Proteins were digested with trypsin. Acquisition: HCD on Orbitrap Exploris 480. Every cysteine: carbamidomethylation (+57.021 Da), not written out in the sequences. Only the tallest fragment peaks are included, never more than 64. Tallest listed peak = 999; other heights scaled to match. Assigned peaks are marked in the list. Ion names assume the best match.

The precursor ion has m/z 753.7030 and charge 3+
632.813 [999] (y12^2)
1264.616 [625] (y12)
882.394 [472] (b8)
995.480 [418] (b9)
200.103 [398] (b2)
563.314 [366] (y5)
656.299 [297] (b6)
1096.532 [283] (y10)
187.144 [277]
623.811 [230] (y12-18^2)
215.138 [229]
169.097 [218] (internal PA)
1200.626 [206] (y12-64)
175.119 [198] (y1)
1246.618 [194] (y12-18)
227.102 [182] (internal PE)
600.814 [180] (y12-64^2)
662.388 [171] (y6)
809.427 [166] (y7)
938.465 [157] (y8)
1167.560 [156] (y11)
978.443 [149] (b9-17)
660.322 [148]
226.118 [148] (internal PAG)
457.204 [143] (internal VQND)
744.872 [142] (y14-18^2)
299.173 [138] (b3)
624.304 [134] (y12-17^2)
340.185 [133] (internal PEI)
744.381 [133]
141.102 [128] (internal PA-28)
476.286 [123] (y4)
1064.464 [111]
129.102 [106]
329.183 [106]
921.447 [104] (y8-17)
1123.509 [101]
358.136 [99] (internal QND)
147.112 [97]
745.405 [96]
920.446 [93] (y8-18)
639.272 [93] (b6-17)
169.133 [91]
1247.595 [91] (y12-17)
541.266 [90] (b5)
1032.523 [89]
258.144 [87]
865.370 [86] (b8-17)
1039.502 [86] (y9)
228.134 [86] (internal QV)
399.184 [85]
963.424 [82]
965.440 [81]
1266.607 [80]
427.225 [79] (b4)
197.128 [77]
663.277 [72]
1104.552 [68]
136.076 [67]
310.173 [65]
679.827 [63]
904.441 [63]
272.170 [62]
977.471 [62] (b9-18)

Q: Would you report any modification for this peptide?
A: Yes, this peptide carries oxidation on M15.

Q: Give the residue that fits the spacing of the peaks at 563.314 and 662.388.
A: They sit 99.074 apart, and that matches valine (V) (residue mass 99.068).

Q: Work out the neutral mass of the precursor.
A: Computed: 2258.087 Da. Method: (m/z − 1.00728) × 3.

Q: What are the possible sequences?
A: AQVQNDPEIPAGTEM(ox)VSTTVR
Posterior probability: 99%

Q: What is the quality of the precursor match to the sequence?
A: The error is +1.0 ppm, given a calculated m/z of 753.7022.

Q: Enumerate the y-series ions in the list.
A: y1, y4, y5, y6, y7, y8, y9, y10, y11 and y12.

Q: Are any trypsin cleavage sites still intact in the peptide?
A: No missed sites.

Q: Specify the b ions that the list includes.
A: b2, b3, b4, b5, b6, b8 and b9.